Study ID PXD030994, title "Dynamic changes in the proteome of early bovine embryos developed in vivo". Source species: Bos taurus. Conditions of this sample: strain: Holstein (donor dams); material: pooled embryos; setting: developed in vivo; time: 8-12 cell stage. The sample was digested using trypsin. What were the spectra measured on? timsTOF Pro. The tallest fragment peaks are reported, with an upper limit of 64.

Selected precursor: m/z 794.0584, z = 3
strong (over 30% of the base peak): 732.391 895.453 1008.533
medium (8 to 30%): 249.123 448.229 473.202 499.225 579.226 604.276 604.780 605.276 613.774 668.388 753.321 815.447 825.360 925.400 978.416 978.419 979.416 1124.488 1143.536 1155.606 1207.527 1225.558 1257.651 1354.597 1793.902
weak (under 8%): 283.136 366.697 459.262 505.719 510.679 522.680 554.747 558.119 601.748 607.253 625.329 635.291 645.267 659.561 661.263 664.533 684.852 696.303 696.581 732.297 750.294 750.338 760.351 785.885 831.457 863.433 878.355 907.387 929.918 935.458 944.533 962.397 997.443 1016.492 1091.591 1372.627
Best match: FVSGSM(ox)AGATAQTFIYPM(ox)EVLK
Confidence: 90%
Formula: C107H166N24O33S2 | Calculated mass: 2379.1491 Da | Intensity explained: 60% | Bonds covered: 8 of 21 | Protein match: Mitochondrial adenyl nucleotide antiporter SLC25A24 (SLC25A24, A5PJZ1) | Location: 292-313 | Taxon: Bos taurus
Matched peaks:
y6 732.391
y6++ 366.697
y7 895.453
y7++ 448.229
y8 1008.533
y9 1155.606
b7 696.303
b8 753.321
b10 925.400
b12 1124.488
b13 1225.558
b14 1372.627
y7-CH4SO 831.457
y8-CH4SO 944.533
b6-H2O 607.253
b10-H2O 907.387
b11-H2O 978.419
b13-H2O 1207.527
b14-H2O 1354.597
int TF 249.123
int PM(ox)EV 473.202
b11-H2O iso1 979.416